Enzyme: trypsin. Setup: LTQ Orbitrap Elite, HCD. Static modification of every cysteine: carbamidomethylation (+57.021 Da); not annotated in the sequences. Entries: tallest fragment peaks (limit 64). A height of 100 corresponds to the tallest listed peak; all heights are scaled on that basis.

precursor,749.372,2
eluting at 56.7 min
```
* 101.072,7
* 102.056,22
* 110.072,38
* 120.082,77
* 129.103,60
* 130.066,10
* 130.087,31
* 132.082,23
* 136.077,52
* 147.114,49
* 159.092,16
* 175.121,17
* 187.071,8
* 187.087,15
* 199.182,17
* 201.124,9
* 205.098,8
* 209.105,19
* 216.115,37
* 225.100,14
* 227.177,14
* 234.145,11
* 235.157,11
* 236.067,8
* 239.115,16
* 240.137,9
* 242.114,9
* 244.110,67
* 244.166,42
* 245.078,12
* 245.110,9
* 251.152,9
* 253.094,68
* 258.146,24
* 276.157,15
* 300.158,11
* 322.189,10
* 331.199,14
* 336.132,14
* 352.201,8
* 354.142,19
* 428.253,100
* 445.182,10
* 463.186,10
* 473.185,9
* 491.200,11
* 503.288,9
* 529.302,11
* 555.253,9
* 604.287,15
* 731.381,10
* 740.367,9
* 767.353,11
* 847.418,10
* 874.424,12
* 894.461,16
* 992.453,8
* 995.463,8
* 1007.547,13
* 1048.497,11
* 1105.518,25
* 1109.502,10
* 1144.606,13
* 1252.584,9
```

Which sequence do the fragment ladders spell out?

With m/z 749.372 and charge 2+, the precursor has a neutral mass of 1496.729 Da.

y series, read from the C-terminus, beginning at water plus a proton (19.018):
y1 147.114: +128.096 = K
y2 276.157: +129.043 = E
y4 503.288: +227.131 = maybe A + R, or L/I + N, or Q + V; order not shown
y ion 894.461: +391.173 = unidentified residues
y ion 1007.547: +113.086 = L/I
y ion 1144.606: +137.059 = H
Intact peptide (MH+) less the final y ion: 353.13 = unidentified residues

b ladder from the N-terminus, baseline proton = 1.007:
b2 253.094: +252.087 = maybe D + H; order not shown
b3 354.142: +101.048 = T
b4 491.200: +137.058 = H
b5 604.287: +113.087 = L/I
b6 767.353: +163.066 = Y
b8 995.463: +228.110 = maybe D + L/I, or E + V, or M + P; order not shown
b9 1109.502: +114.039 = N
Step from the final b ion to the whole peptide (MH+ - H2O): 370.22 = unidentified residues

b 1109.502 plus y 276.157 differs from the neutral mass plus two protons by 113.08 = L/I

Reading, N- to C-terminus: <252.087>THLY<228.110>NLEK (unresolved stretches are given as masses). Mass does not tell L from I, so L stands for either.

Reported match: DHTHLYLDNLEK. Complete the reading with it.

Gap 252.087 -> DH (252.086)
Gap 228.110 -> LD (228.111)
Total: 1496.726 Da calculated, 1496.729 Da from the precursor.

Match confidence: 99%
Peak labels: Imm-E = 102.06; Imm-H = 110.07; y1-H2O = 129.10; y1-NH3 = 130.09; Imm-Y = 136.08; y1 = 147.11; a2 = 225.10; b2 = 253.09; y2-H2O = 258.15; y2 = 276.16; b3-H2O = 336.13; internal THL = 352.20; b3 = 354.14; b4 = 491.20; y4 = 503.29; b9^2 = 555.25; b5 = 604.29; parent-H2O^2 = 740.37; b6 = 767.35; y7 = 894.46; b8 = 995.46; y8 = 1007.55; b9 = 1109.50; y9 = 1144.61
Probably mixed in: GWFGGGSGSSSTPPSK/2 at m/z 748.35, with y2 = 234.15; b2 = 244.11; y3 = 331.20; y4 = 428.25; y5 = 529.30; y9 = 847.42; y12 = 1048.50; y13 = 1105.52; y14 = 1252.58